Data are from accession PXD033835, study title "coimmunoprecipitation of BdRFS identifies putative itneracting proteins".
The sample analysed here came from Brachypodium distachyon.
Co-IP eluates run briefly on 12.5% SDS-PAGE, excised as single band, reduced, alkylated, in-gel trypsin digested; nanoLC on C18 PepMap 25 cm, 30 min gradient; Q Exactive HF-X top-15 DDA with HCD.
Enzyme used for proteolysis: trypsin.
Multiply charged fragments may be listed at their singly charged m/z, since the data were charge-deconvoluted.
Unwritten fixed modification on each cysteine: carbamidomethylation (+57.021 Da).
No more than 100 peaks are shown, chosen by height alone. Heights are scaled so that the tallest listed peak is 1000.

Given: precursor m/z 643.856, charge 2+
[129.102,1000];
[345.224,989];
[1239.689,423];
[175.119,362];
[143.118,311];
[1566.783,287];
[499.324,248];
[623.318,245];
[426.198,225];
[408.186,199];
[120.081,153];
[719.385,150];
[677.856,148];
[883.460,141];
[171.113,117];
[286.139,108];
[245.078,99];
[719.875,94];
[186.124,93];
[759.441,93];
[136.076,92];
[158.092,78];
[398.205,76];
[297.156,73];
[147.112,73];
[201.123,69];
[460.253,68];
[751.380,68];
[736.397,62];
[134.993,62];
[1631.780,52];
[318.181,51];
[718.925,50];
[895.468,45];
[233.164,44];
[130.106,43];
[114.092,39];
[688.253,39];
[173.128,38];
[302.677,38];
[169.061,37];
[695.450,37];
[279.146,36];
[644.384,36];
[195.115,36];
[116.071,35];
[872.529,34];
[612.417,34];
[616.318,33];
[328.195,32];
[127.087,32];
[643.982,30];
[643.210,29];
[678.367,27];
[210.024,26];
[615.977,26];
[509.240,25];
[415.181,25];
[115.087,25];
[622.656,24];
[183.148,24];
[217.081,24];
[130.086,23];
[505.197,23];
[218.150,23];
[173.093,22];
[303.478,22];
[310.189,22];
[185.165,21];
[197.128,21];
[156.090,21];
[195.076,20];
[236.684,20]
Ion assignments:
* 129.102 = y1-H2O
* 130.086 = y1-NH3
* 130.106 = y1-H2O iso1
* 143.118 = a2
* 147.112 = y1
* 171.113 = b2
* 201.123 = y2-NH3
* 218.150 = y2
* 286.139 = b3
* 415.181 = b4
* 499.324 = y5
* 612.417 = y6
* 695.450 = y7-CH4SO
* 759.441 = y7
* 872.529 = y8
Rank 1: GIDEIM[Oxidation]IPLAAK
How sure: 99%
Modified residues: oxidation on M6; Formula: C57H99N13O18S; Theoretical neutral mass: 1285.6952 Da; Cleavages seen: 8 of 11; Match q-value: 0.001; Organism: Brachypodium distachyon; Precursor neutral mass: 1285.697 Da; Residues whose order the peaks leave open: G1-I2, P8-A10